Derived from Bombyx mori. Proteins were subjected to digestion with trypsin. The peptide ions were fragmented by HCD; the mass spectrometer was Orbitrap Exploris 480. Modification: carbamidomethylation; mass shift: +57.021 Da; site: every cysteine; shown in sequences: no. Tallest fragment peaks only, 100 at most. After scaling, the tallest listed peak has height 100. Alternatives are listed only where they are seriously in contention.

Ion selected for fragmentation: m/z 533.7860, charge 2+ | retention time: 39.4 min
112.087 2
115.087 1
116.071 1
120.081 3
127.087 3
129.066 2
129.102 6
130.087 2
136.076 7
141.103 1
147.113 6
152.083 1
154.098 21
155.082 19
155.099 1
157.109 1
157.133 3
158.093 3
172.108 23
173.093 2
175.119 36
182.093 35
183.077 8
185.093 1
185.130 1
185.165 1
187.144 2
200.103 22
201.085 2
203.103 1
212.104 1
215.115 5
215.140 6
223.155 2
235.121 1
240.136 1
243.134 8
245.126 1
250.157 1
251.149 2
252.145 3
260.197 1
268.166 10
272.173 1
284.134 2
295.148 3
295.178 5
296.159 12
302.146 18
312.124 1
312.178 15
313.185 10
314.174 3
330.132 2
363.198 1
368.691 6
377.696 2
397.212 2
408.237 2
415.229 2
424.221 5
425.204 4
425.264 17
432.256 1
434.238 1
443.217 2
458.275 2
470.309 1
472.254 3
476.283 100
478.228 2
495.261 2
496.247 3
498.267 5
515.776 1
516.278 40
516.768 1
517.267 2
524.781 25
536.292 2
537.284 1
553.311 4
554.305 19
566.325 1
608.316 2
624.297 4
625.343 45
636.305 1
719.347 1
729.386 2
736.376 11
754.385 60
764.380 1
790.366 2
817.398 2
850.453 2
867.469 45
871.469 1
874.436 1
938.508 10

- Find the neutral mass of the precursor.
  Computed: 1065.557 Da. Method: (m/z − 1.00728) × 2.

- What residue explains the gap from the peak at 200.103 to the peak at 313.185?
  A difference of 113.082 is observed; it matches leucine or isoleucine (L/I), residue mass 113.084.

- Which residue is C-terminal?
  The residue is arginine (R).

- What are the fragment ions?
  175.119 y1 | 312.178 y2 | 425.264 y3 | 554.305 y4 | 625.343 y5 | 754.385 y6 | 377.696 y6++ | 867.469 y7 | 434.238 y7++ | 938.508 y8 | 200.103 b2 | 313.185 b3 | 157.109 y1-H2O | 158.093 y1-NH3 | 295.148 y2-NH3 | 408.237 y3-NH3 | 536.292 y4-H2O | 537.284 y4-NH3 | 608.316 y5-NH3 | 736.376 y6-H2O | 368.691 y6-H2O++ | 182.093 b2-H2O | 183.077 b2-NH3 | 295.178 b3-H2O | 296.159 b3-NH3 | 424.221 b4-H2O | 425.204 b4-NH3 | 495.261 b5-H2O | 624.297 b6-H2O | 874.436 b8-H2O | 172.108 a2 | 524.781 p-H2O++ | 157.133 internal AI-CO | 185.130 internal AI | 215.140 internal IE-CO | 223.155 internal IH-CO | 243.134 internal IE | 251.149 internal IH | 314.174 internal AIE | 330.132 internal EAE | 443.217 internal IEAE | 112.087 immonium R-NH3

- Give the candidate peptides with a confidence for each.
  QAIEAEIHR
ID confidence: 99%
Runners-up: none close